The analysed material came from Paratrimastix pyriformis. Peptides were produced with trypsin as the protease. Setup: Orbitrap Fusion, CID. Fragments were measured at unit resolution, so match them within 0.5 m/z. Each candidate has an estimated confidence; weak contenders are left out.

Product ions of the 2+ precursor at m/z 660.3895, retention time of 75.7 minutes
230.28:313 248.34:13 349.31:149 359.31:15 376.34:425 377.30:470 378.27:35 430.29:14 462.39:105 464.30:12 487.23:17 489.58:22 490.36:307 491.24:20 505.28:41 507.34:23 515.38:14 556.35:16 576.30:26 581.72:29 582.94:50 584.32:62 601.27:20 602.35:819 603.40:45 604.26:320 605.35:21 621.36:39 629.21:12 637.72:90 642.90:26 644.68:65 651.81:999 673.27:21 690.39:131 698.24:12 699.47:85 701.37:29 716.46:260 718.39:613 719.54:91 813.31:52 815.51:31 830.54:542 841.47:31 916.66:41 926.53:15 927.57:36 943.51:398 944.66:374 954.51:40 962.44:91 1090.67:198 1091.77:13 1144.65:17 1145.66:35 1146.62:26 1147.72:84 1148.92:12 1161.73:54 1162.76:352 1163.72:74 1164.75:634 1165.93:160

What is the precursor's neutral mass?
1318.764 Da, found by subtracting 1.00728 from the m/z and multiplying the difference by 2.

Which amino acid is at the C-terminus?
Lysine (K).

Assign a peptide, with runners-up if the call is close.
1. (+229.16)-FNQVPEK(+229.16), 0.99

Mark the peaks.
y1 = 376.34, y2 = 505.28, y3 = 602.35, y6 = 943.51, b1 = 377.30, b4 = 718.39, b5 = 815.51, y3-H2O = 584.32, b3-H2O = 601.27, b6-NH3 = 927.57, a1 = 349.31, a4 = 690.39, prec-H2O 2+ = 651.81, b1 iso1 = 378.27, y3 iso1 = 603.40, b4 iso1 = 719.54

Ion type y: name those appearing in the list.
y1, y2, y3 and y6.